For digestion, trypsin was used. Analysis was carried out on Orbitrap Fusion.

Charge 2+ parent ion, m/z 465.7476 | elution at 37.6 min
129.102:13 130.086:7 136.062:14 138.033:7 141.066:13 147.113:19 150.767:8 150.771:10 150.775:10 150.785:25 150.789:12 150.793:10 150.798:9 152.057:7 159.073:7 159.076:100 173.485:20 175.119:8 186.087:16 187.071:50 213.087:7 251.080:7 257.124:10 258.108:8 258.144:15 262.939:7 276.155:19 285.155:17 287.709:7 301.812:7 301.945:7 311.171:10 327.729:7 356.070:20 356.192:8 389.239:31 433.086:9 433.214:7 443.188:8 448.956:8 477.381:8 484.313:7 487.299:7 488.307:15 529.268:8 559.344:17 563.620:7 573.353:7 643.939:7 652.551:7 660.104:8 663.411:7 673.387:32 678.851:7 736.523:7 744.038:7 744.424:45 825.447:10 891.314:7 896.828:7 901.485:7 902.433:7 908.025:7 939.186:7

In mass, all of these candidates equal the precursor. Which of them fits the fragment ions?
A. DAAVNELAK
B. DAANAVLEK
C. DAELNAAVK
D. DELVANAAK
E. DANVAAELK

DAANAVLEK (B). Matched b and y ions per candidate: 5 for A, 10 for B, 3 for C, 1 for D and 4 for E.

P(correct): 99%
Labelled peaks: 129.102 = y1-H2O; 130.086 = y1-NH3; 147.113 = y1; 159.076 = a2; 186.087 = int(AN); 187.071 = b2; 257.124 = int(AAN); 258.108 = b3; 258.144 = y2-H2O; 276.155 = y2; 285.155 = int(NAV); 356.192 = int(ANAV); 389.239 = y3; 443.188 = b5; 488.307 = y4; 559.344 = y5; 673.387 = y6; 744.424 = y7